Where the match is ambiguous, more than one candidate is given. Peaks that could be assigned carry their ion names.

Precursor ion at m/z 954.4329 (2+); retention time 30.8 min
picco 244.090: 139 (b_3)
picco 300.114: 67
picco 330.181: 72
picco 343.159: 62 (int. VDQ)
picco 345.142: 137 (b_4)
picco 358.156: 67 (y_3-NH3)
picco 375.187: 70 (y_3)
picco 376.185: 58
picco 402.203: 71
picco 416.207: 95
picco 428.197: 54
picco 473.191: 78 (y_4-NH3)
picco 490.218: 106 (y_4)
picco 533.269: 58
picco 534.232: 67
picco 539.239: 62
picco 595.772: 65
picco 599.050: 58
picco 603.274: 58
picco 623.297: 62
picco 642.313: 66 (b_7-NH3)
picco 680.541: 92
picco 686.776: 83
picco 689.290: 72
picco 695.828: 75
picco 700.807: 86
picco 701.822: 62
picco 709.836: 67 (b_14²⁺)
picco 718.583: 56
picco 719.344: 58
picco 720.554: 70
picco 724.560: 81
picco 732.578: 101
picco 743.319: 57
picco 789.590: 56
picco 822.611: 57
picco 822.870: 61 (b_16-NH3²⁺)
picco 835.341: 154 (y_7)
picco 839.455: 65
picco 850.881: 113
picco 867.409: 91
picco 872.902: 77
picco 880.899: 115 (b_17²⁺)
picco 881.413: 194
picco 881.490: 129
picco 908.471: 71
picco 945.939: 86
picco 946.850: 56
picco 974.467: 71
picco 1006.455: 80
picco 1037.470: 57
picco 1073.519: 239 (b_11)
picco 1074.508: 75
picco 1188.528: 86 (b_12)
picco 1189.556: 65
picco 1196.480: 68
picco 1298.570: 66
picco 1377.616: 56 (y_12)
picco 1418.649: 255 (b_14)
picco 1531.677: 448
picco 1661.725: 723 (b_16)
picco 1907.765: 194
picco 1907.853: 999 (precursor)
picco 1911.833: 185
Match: ADGTVSKEDAVDMVDQVE - 0.99
PTMs: none; Monoisotopic mass: 1906.8466 Da; Bond coverage: 9 of 17; Organism: Caulobacter vibrioides; Observed mass: 1906.851 Da; Termini: one end was not made by the enzyme; Order not shown by the fragments: A1-G3, V5-S6, K7-V11, M13-V14

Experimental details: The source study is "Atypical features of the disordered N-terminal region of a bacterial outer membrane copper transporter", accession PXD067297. The sample was sourced from Caulobacter vibrioides NA1000. Caulobacter vibrioides strains with mutated or truncated PcoB (outer membrane copper transporter) and PcoA were compared by proteomics of periplasmic/outer membrane fractions. The study asks how the PcoB N-terminal domain affects PcoA and PcoB abundance and stability. Experimental condition: strain: NA1000; medium: PYE. The peptides result from digestion with trypsin. Spectra from timsTOF Pro.